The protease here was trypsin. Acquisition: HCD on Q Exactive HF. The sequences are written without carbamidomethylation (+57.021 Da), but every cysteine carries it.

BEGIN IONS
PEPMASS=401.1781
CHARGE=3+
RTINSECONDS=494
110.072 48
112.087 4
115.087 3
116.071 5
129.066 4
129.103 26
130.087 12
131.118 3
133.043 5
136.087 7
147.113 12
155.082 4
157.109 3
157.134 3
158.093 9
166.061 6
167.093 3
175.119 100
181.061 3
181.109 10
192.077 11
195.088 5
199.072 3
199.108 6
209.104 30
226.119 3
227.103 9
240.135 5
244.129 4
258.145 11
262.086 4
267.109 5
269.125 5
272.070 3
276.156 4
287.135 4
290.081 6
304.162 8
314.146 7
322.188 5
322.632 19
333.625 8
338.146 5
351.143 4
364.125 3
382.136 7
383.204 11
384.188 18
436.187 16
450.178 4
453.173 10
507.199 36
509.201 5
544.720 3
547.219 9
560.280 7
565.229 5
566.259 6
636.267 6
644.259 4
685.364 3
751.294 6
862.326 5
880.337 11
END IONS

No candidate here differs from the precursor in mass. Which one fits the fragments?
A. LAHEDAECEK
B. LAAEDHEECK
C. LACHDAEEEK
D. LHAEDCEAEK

A = LAHEDAECEK. b and y ions matched in the spectrum: 12 for A, 5 for B, 4 for C and 9 for D.

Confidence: firm, 99%
Interpreted peaks: 110.072: Imm-H | 129.103: y1-H2O | 130.087: y1-NH3 | 133.043: Imm-C(cam) | 147.113: y1 | 157.134: a2 | 226.119: b4(2+) | 258.145: y2-H2O | 276.156: y2 | 322.188: b3 | 338.146: int. AHE | 364.125: int. HED-H2O | 382.136: int. HED | 436.187: y3 | 453.173: int. AHED | 509.201: y8(2+) | 544.720: y9(2+) | 547.219: y4-H2O | 565.229: y4 | 566.259: b5 | 636.267: y5 | 751.294: y6 | 862.326: y7-H2O | 880.337: y7